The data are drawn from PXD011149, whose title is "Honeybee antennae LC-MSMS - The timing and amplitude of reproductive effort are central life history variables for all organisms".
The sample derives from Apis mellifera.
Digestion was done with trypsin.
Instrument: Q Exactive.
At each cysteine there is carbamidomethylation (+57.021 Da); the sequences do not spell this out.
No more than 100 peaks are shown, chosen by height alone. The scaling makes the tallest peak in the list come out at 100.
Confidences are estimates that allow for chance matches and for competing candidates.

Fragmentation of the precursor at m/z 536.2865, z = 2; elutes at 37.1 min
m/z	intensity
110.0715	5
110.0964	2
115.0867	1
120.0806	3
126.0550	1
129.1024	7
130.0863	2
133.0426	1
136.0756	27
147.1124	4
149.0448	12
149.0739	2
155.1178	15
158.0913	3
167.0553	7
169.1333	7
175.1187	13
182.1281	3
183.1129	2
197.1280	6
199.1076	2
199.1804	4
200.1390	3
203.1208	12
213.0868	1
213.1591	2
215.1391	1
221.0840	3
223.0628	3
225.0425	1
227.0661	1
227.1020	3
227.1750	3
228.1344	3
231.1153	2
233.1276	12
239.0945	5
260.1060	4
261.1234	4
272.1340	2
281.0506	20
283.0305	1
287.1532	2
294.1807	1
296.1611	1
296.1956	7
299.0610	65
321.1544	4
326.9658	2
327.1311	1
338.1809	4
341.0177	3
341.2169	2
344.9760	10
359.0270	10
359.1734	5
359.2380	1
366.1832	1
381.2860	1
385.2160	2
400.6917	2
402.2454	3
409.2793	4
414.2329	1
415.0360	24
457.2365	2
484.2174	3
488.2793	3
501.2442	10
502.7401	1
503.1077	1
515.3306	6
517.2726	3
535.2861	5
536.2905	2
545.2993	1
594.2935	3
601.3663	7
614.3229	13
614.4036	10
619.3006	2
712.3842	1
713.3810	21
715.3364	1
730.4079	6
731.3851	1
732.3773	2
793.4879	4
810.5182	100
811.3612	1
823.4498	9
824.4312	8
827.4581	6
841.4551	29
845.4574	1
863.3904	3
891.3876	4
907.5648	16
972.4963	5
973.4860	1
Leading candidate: VMQVLYYR
P(correct): 99%
Also possible: -
Mods: none
Chemical formula: C50H78N12O12S
Mass error: +0.1 ppm
Explained intensity: 21%
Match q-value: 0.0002
Protein's organism: Apis mellifera
Residues the ladder does not order: none
Marked peaks:
841.4551,y6
136.0756,immonium Y
175.1187,y1
614.3229,y4
203.1208,a2
501.2442,y3
824.4312,y6-NH3
972.4963,y7
359.1734,b3
338.1809,y2
321.1544,y2-NH3
484.2174,y3-NH3
158.0913,y1-NH3
231.1153,b2
341.2169,internal-QVL
Further peaks fit a co-eluting peptide: YPPVVILNR, 2+, precursor 535.82. Ions: b2 261.1234, y3 402.2454, y4 515.3306, y7 810.5182, y8 907.5648